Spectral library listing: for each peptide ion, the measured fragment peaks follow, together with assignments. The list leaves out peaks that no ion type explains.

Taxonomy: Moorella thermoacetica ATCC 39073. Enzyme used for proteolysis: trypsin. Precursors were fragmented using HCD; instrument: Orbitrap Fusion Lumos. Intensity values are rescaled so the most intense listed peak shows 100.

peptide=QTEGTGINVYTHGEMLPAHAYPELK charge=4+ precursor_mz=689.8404
(110.072 60) imm(H)
(129.103 41) y1-18
(130.087 27) y1-17
(136.076 29) imm(Y)
(147.113 54) y1
(187.071 22) internal-EG
(212.103 28) b2-18
(213.087 24) b2-17
(227.103 23) internal-PE
(230.113 23) b2
(260.197 100) y2
(285.156 20) internal-GIN
(340.188 20) internal-PEL
(429.230 49) y7(2+)
(486.293 91) y4
(500.198 19) b5-17
(513.275 64) y9(2+)
(540.259 26) internal-PAHAY
(649.357 44) y5
(685.339 32) precursor-18(4+)
(685.587 94) precursor-17(4+)
(685.837 34) precursor-17(4+) iso1
(720.396 69) y6
(728.370 33) y13(2+)
(735.336 28) b14-18(2+)
(747.378 25) y20(3+)
(747.712 42) y20(3+) iso1
(783.364 39) b8-18
(796.899 52) y14(2+)
(847.423 37) y15(2+)
(882.434 24) b9-18
(906.421 19) b17-17(2+)
(928.956 46) y16(2+)
(929.458 63) y16(2+) iso1
(941.448 21) b18-18(2+)
(941.948 30) b18-18(2+) iso1
(1025.544 100) y9
(1035.511 33) y18(2+)
(1036.014 47) y18(2+) iso1
(1455.739 21) y13
Match probability: 99%

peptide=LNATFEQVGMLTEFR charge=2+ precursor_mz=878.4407
(120.081 21) imm(F)
(175.119 82) y1
(228.135 34) b2
(299.172 14) b3
(322.188 18) y2
(382.211 10) b4-18
(552.274 11) y4
(665.368 9) y5
(796.395 9) y6
(853.428 100) y7
(952.492 33) y8
(1063.537 13) y9-17
(1080.552 43) y9
(1209.594 45) y10
(1356.665 48) y11
(1457.696 21) y12
(1528.736 13) y13
Match probability: 99%

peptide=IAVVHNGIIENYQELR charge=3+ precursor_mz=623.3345
(110.072 27) imm(H)
(136.076 100) imm(Y)
(157.134 49) a2
(175.120 76) y1
(185.129 40) b2
(288.203 35) y2
(417.247 29) y3
(545.306 66) y4
(690.361 71) y5-18
(708.368 56) y5
(822.412 87) y6
(934.427 30) y7-17
(951.452 73) y7
(1064.528 30) y8
Match probability: 90%

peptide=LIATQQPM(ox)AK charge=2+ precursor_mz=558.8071
(129.103 34) y1-18
(130.087 9) y1-17
(147.113 26) y1
(199.181 100) a2
(201.124 38) y2-17
(218.151 5) y2
(227.176 36) b2
(298.213 5) b3
(316.134 4) internal-PM(ox)A
(365.188 4) y3
(398.240 30) y4-64
(436.725 4) y8-18(2+)
(462.239 59) y4
(573.275 10) y5-17
(590.300 7) y5
(701.337 6) y6-17
(718.354 7) y6
(755.401 12) y7-64
(819.401 14) y7
(826.442 44) y8-64
(872.436 5) y8-18
(890.440 42) y8
Match probability: 99%